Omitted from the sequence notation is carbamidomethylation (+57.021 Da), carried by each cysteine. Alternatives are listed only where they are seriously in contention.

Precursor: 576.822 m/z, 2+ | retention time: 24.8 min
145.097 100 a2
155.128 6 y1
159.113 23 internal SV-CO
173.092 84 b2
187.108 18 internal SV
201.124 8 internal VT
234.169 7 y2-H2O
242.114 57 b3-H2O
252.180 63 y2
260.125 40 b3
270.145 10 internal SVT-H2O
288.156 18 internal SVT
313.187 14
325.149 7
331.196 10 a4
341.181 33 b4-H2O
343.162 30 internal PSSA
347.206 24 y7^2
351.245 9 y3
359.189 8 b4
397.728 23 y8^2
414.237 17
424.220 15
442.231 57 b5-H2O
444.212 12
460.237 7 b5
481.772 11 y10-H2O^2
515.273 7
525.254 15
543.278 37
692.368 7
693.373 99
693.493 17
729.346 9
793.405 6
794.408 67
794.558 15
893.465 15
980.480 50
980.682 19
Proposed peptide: TASVTPSSAVPK(+8.01) (99%)
Formula: C43[13C]6H85N11[15N]2O18
Theoretical neutral mass: 1151.6278 Da
From protein: Uncharacterized lipoprotein YgeR (ygeR, Q46798)
Position in protein: 104-115
Protein's organism: Escherichia coli
Residues whose order the peaks leave open: T1-A2, P6-A9

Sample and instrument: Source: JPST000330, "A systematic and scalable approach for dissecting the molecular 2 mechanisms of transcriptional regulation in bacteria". In terms of species, the sample is from Escherichia coli. Digest: trypsin. Which instrument and fragmentation? LTQ Orbitrap Elite and HCD.